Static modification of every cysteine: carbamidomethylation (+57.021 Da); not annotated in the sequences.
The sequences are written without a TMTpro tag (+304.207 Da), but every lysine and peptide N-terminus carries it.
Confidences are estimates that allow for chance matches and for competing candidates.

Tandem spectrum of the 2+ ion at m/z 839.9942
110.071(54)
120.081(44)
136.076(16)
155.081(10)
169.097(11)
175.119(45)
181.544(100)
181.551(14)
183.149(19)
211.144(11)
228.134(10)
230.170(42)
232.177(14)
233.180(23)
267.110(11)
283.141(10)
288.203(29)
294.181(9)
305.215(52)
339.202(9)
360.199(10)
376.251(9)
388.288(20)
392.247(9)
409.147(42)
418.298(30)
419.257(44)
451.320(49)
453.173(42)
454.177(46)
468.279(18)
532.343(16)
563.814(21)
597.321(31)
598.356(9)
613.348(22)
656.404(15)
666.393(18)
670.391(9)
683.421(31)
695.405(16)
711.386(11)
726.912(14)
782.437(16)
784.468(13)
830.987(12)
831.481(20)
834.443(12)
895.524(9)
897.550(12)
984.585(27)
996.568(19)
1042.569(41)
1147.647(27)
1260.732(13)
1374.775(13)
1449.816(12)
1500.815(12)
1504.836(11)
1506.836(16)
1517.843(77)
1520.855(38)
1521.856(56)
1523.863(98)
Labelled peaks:
imm. Y	136.076
y1	175.119
cleaved tag	305.215
y3	360.199
b1	419.257
b2	532.343
y6-NH3	666.393
y6	683.421
b3	695.405
b4	782.437
y7	784.468
p-H2O(2+)	830.987
p-NH3(2+)	831.481
b5	895.524
y8	897.550
y9	984.585
b6	996.568
y10	1147.647
y11	1260.732
Peptide candidates:
1) NIYSLTPLLGQR 99%
Bond coverage: 8 of 11
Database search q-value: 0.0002
Source protein: Epoxide hydrolase 1 (Ephx1, Q9D379)
Location: 256-267
Observed mass: 1677.974 Da

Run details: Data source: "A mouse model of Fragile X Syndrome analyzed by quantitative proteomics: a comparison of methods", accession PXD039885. The sample derives from Mus musculus. Experimental condition: material: cerebellum; tmt mix: wild type and Fmr1 knockout. The enzyme used for digestion was trypsin. Peptides were fragmented with HCD and the spectra were recorded on Orbitrap Eclipse.